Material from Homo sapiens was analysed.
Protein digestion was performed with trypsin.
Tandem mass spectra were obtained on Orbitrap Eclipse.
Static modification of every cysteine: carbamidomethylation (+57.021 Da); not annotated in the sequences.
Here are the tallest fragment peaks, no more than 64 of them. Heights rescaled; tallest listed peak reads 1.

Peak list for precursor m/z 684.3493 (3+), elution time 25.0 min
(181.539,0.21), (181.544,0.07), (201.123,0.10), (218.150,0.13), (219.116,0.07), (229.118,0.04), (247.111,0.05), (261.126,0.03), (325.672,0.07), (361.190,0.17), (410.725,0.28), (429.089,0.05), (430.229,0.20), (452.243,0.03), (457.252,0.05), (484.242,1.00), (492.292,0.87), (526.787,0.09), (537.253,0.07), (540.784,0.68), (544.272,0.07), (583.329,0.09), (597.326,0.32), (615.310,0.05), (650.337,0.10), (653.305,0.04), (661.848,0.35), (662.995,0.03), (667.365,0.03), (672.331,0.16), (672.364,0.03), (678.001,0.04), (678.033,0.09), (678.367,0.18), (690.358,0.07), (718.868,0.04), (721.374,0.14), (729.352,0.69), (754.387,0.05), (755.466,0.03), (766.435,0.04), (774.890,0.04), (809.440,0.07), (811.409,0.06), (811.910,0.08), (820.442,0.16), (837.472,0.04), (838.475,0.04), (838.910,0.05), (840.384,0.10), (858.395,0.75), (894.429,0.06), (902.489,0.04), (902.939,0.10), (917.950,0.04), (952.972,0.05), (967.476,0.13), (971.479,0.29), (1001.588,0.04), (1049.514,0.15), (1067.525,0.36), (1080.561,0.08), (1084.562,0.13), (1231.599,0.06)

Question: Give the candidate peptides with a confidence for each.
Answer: NRHEIAVM[Oxidation]LLEGGANPDAK 0.99

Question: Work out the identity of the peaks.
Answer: 201.123 y2-NH3 | 218.150 y2 | 219.116 VM[Oxidation]-CO internal | 247.111 VM[Oxidation] internal | 261.126 M[Oxidation]L internal | 325.672 b5++ | 361.190 b6++ | 410.725 b7++ | 430.229 y4 | 484.242 b8++ | 537.253 b4 | 540.784 b9++ | 544.272 y5 | 597.326 b10++ | 615.310 y6 | 650.337 b5 | 661.848 b11++ | 672.331 y7 | 690.358 b12++ | 718.868 b13++ | 721.374 b6 | 729.352 y8 | 754.387 b14++ | 811.409 b15++ | 811.910 b15++ 13C | 820.442 b7 | 840.384 y9-H2O | 858.395 y9 | 952.972 b18++ | 967.476 b8 | 971.479 y10 | 1080.561 b9 | 1084.562 y11 | 1231.599 y12

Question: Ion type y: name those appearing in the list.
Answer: y2, y4, y5, y6, y7, y8, y9, y10, y11 and y12.